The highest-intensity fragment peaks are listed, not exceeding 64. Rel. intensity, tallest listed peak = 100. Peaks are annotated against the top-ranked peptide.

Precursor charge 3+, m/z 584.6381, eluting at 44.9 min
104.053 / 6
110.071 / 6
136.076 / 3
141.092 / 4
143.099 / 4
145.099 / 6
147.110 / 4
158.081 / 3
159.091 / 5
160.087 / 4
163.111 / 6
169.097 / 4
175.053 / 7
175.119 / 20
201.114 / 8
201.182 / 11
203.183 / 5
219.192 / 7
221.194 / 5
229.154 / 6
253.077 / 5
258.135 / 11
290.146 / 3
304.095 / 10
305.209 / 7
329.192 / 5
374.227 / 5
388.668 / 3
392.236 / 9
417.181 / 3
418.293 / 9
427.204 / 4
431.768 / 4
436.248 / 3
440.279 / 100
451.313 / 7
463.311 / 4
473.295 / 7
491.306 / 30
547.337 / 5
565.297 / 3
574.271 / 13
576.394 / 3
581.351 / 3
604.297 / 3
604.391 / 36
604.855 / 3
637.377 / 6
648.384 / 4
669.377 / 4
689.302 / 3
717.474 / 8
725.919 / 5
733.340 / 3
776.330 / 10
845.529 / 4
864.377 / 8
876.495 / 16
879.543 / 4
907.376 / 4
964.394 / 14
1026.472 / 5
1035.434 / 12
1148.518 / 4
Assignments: b3 = 604.391 | b2 = 491.306 | y1 = 175.119 | y8 = 964.394 | y4 = 574.271 | y9 = 1035.434 | y6 = 776.330 | b4 = 717.474 | b2-H2O = 473.295 | imm M = 104.053 | imm H = 110.071 | y7 = 907.376 | a2 = 463.311 | b6 = 845.529 | y10 = 1148.518 | y3 = 427.204 | y6²⁺ = 388.668 | a3 = 576.394 | y5 = 689.302 | y2 = 290.146
Rank 1: (itraq8)-SVILAGMSDFHDR (near certain)
Elemental formula: C69[13C]7H122N21[15N]O23S
Precursor mass error: -3.1 ppm
Bonds covered: 11 of 12
Protein: Metalloendopeptidase (C7M84_020532, A0A3R7QAF3)
Location: 87-99
Residues the ladder does not order: S1-V2

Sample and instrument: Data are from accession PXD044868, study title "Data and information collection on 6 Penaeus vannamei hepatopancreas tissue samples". Organism: Penaeus vannamei. Recorded for this sample: material: hepatopancreas; treatment: white spot syndrome virus infection; time: 12 h post infection. The enzyme used for digestion was trypsin. Which instrument? Q Exactive HF.